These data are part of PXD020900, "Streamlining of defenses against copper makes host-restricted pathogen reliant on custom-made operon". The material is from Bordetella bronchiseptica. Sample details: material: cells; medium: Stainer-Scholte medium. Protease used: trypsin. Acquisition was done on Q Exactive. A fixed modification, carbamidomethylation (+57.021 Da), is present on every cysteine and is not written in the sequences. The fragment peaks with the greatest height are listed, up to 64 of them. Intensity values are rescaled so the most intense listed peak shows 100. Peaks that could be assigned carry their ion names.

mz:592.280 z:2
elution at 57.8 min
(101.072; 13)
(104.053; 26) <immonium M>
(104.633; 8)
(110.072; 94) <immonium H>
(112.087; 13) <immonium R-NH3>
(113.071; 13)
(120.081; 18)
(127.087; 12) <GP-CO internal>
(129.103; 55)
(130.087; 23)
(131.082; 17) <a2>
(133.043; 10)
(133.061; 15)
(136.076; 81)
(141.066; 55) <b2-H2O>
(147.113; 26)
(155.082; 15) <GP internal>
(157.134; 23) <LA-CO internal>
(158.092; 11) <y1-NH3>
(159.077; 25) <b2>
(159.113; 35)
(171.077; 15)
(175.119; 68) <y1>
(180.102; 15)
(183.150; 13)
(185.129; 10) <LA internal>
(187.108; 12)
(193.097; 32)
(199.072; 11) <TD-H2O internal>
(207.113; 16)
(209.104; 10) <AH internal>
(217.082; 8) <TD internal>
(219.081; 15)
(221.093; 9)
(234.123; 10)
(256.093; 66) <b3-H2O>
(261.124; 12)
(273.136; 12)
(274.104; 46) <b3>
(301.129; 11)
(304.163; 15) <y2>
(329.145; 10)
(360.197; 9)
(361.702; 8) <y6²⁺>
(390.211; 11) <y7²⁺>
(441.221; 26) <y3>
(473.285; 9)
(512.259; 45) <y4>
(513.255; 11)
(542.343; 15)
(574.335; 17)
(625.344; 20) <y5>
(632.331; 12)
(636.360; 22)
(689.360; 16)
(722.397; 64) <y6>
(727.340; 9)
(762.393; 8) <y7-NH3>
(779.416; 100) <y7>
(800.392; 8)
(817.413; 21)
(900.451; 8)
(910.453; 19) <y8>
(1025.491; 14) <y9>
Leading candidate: GTDMGPLAHER - 99%
Formula: C48H78N16O17S; Theoretical neutral mass: 1182.5452 Da; Explained intensity: 57%; Cleavages seen: 9 of 10; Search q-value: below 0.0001; Protein: Aldehyde dehydrogenase (NAD) family protein (L490_4892, A0ABR4RFT1); Taxon: Bordetella bronchiseptica; Residues whose order the peaks leave open: G1-T2